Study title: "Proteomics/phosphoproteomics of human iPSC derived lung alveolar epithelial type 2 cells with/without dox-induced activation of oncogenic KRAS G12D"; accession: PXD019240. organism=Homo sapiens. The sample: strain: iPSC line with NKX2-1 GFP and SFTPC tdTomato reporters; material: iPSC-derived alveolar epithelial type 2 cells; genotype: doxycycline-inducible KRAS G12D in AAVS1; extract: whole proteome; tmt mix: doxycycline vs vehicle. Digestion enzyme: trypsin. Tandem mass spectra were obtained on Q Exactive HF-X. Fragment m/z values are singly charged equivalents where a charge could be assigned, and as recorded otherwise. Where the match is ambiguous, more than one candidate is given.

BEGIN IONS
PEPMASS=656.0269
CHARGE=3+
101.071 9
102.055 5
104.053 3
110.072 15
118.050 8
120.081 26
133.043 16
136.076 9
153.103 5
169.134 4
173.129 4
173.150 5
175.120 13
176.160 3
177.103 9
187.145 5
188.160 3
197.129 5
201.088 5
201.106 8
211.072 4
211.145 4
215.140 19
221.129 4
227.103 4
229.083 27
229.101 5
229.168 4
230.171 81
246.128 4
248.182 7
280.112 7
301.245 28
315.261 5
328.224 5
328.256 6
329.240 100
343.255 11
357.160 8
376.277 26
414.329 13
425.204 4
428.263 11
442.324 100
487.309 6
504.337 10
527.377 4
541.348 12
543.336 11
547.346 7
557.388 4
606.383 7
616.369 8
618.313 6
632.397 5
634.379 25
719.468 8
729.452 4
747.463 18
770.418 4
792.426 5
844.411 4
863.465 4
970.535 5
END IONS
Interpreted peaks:
- immonium Q, 101.071
- immonium M, 104.053
- immonium F, 120.081
- immonium C(cam), 133.043
- intact tag, 230.171
- a1, 315.261
- b1, 343.255
- internal PMQ, 357.160
- y1, 376.277
- y2-NH3, 487.309
- y2, 504.337
- b3, 547.346
- a4, 606.383
- b4-H2O, 616.369
- y3, 632.397
- b4, 634.379
- a5, 719.468
- b5-H2O, 729.452
- b5, 747.463
- y4, 792.426
- y5, 863.465
Possible peptides:
1. [TMT6plex]-IFGSIPMQAC[Carbamidomethyl]QQK[TMT6plex] (prob. 99%)
PTMs: a TMT 6/10/11-plex tag on the N-terminus, carbamidomethylation on C10 and a TMT 6/10/11-plex tag on K13 | Chemical formula: C81[13C]8H146N20[15N]2O23S2 | Calculated monoisotopic mass: 1965.0582 Da | Mass error: +0.4 ppm | Species: Homo sapiens | Measured neutral mass: 1965.059 Da | Residues the ladder does not order: F2-G3, P6-Q8